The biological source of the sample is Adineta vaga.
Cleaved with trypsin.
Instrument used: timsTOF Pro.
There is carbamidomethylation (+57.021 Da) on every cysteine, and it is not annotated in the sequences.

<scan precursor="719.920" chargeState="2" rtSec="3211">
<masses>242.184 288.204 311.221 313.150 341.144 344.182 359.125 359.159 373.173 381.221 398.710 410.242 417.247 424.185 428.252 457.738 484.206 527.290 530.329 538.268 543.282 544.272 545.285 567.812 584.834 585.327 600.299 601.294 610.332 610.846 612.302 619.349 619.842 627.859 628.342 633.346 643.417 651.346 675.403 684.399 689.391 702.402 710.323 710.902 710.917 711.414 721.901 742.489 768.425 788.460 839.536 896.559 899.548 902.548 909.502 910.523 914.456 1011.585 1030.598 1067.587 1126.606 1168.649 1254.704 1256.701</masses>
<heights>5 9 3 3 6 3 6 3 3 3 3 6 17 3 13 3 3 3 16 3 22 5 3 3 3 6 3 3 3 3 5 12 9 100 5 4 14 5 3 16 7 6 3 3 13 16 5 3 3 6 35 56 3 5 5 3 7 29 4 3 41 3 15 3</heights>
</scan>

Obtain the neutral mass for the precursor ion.
It is 1437.825 Da, since (m/z − 1.00728) × 2 gives that value.

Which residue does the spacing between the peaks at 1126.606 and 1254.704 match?
A difference of 128.098 is observed; it matches lysine (K), residue mass 128.095.

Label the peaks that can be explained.
288.204 is y2; 417.247 is y3; 530.329 is y4; 643.417 is y5; 742.489 is y6; 839.536 is y7; 896.559 is y8; 1011.585 is y9; 1126.606 is y10; 1254.704 is y11; 627.859 is y11++; 684.399 is y12++; 428.252 is b4; 543.282 is b5; 600.299 is b6; 398.710 is b8++; 909.502 is b9; 619.349 is y11-NH3++; 675.403 is y12-H2O++; 410.242 is b4-H2O; 567.812 is b11-NH3++; 710.917 is precursor-H2O++; 711.414 is precursor-NH3++; 359.159 is KDD internal

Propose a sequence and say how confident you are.
AIKDDGPVLLELR
Conf.: almost certain, 99%
Alternatives: nothing close

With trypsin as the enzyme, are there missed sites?
Yes, 1: after K3.

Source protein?
2-hydroxyacyl-CoA lyase 2 (EDS130_LOCUS15359, A0A816DE36, Adineta ricciae), residues 404 to 416; the same sequence is also encoded elsewhere (other genes: 4).

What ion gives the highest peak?
That peak, m/z 627.859, is y11++: the last 11 residues (KDDGPVLLELR), charge 2+.

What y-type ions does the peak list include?
y2, y3, y4, y5, y6, y7, y8, y9, y10, y11 and y12.